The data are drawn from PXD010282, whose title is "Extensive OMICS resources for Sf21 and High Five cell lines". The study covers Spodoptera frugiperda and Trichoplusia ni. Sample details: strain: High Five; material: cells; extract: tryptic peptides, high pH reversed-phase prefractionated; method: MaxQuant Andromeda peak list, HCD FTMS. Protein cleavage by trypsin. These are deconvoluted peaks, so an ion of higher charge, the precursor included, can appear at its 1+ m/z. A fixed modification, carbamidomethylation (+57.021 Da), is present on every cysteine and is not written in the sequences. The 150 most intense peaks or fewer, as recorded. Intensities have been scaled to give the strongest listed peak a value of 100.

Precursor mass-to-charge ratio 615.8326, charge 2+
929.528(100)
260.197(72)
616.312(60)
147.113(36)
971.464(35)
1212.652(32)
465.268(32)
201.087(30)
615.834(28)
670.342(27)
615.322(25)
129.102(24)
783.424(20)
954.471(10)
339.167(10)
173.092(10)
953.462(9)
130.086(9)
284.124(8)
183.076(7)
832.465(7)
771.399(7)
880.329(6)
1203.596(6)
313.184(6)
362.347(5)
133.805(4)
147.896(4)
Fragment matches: 147.113 y1; 260.197 y2; 929.528 y8; 465.268 y8++; 201.087 b2; 971.464 b9; 129.102 y1-H2O; 130.086 y1-NH3; 183.076 b2-H2O; 284.124 b3-H2O; 953.462 b9-H2O; 173.092 a2; 615.834 precursor++; 313.184 int. PSK; 670.342 int. PSKLED; 954.471 b9-H2O M+1
Proposed peptide: EATPSKLEDIK (almost certain)
PTMs: none | Calculated mass: 1229.6503 Da | Bond coverage: 4 of 10 | Neutral mass: 1229.651 Da | Order not fixed by the main ion series: E1-A2, P4-D9